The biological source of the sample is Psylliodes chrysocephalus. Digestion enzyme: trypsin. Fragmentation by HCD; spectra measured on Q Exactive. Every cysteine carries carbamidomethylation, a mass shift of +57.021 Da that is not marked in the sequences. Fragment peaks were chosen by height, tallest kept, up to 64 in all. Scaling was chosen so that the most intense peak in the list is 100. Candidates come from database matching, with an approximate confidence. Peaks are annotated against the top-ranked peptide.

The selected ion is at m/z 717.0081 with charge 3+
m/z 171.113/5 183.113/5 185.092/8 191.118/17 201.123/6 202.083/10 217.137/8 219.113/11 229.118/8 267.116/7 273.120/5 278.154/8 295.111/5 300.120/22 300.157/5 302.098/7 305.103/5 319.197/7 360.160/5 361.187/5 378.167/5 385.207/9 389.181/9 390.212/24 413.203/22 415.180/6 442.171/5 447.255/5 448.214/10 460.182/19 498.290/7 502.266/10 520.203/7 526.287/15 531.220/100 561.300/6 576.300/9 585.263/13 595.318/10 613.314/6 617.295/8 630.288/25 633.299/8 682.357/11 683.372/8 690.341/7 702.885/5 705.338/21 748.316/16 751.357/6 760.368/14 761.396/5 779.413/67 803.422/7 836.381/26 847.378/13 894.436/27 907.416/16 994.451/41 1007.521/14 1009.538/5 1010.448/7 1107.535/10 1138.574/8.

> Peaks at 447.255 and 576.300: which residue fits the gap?
The match is glutamate (E): gap 129.045, residue mass 129.043.

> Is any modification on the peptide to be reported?
Yes, report cyclisation to pyroglutamate on the N-terminus.

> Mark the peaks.
273.120 (SNA internal), 300.120 (PSD internal), 319.197 (y3), 413.203 (PSDL internal), 442.171 (b4-H2O), 447.255 (y4), 460.182 (b4), 526.287 (PSDLL internal), 531.220 (b5), 576.300 (y5), 630.288 (b6), 705.338 (y6), 751.357 (y14-H2O++), 760.368 (y14++), 836.381 (y7), 907.416 (y8), 994.451 (y9), 1107.535 (y10)

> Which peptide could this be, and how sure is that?
- [-17.0265]-QFSNAVPSDLLSAMEEQATK (very high, 99%)

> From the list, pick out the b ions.
b4, b5 and b6.

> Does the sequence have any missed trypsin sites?
Missed sites: 0.

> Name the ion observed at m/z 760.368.
m/z 760.368 corresponds to y14++, i.e. the last 14 residues (PSDLLSAMEEQATK), charge 2+.